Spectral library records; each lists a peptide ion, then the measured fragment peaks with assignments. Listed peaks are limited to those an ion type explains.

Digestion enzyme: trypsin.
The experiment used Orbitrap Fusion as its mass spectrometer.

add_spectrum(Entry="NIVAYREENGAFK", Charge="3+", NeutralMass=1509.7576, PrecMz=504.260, msms=[(129.102, 16, "y1-H2O"), (130.086, 9, "y1-NH3"), (136.075, 26, "imm. Y"), (147.112, 9, "y1"), (183.112, 7, "y3^2"), (200.139, 49, "a2"), (228.134, 10, "b2"), (294.181, 10, "y2"), (327.204, 2, "b3"), (422.242, 3, "y4"), (475.736, 1, "y8^2"), (557.269, 8, "y9^2"), (592.788, 38, "y10^2"), (633.307, 2, "y11-H2O^2"), (633.815, 4, "y11-NH3^2"), (642.325, 100, "y11^2"), (698.861, 3, "y12^2"), (794.354, 2, "y7")])
Posterior probability: 0.99

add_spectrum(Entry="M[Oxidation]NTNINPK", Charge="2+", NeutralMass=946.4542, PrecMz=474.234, msms=[(129.102, 92, "y1-H2O"), (130.085, 17, "y1-NH3"), (147.112, 37, "y1"), (198.088, 13, "b2-CH4SO"), (226.155, 21, "y2-H2O"), (244.165, 100, "y2"), (245.058, 19, "b2-NH3"), (262.085, 31, "b2"), (341.182, 10, "y3-NH3"), (358.208, 41, "y3"), (363.128, 11, "b3"), (442.236, 37, "prec-CH4SO^2"), (442.735, 40, "prec-CH4SO^2 M+1"), (465.235, 21, "prec-H2O^2"), (465.724, 42, "prec-NH3^2"), (471.292, 23, "y4"), (585.336, 29, "y5"), (590.264, 14, "b5"), (668.373, 21, "y6-H2O"), (686.383, 44, "y6"), (783.391, 10, "y7-NH3"), (800.426, 22, "y7")])
Posterior probability: 0.99

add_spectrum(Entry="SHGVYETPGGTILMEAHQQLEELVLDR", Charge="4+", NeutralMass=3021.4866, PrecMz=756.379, msms=[(175.118, 17, "y1"), (225.098, 26, "b2"), (381.186, 17, "b4"), (403.228, 15, "y3"), (426.236, 15, "int PGGTI"), (502.301, 17, "y4"), (534.737, 16, "b11-H2O^2"), (544.250, 28, "b5"), (615.382, 53, "y5"), (673.292, 36, "b6"), (744.418, 19, "y6"), (750.385, 24, "y20^3"), (774.343, 79, "b7"), (790.412, 25, "y13^2"), (855.927, 44, "y14^2"), (912.456, 100, "y15^2"), (969.014, 40, "y16^2"), (1068.466, 28, "b11-H2O"), (1116.570, 36, "y20-NH3^2")])
Posterior probability: 0.99

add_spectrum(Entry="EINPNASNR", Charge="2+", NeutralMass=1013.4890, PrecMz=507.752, msms=[(102.055, 12, "a1"), (175.119, 25, "y1"), (215.139, 57, "a2"), (225.124, 20, "b2-H2O"), (243.133, 17, "b2"), (321.157, 14, "y6-NH3^2"), (329.669, 64, "y6^2"), (339.168, 20, "b3-H2O"), (357.178, 9, "b3"), (376.195, 18, "y3"), (378.179, 11, "y7-NH3^2"), (386.692, 10, "y7^2"), (447.231, 16, "y4"), (561.277, 20, "y5"), (641.305, 12, "y6-NH3"), (658.333, 100, "y6"), (772.374, 48, "y7")])
Posterior probability: 0.99

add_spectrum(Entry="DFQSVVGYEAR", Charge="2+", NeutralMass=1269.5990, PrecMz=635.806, msms=[(120.081, 17, "imm. F"), (136.075, 18, "imm. Y"), (175.119, 12, "y1"), (187.107, 5, "int SV"), (198.087, 8, "int QS-H2O"), (216.098, 5, "int QS"), (235.108, 47, "a2"), (246.156, 16, "y2"), (263.103, 16, "b2"), (276.135, 10, "int FQ"), (375.201, 7, "y3"), (391.163, 12, "b3"), (460.183, 26, "b4-H2O"), (478.194, 10, "b4"), (495.755, 16, "y9-H2O^2"), (538.265, 9, "y4"), (559.252, 14, "b5-H2O"), (577.276, 7, "y5-H2O"), (595.285, 73, "y5"), (694.354, 100, "y6"), (793.420, 28, "y7"), (862.440, 4, "y8-H2O"), (863.428, 7, "y8-NH3"), (880.454, 72, "y8"), (991.494, 5, "y9-NH3"), (1008.511, 10, "y9")])
Posterior probability: 0.99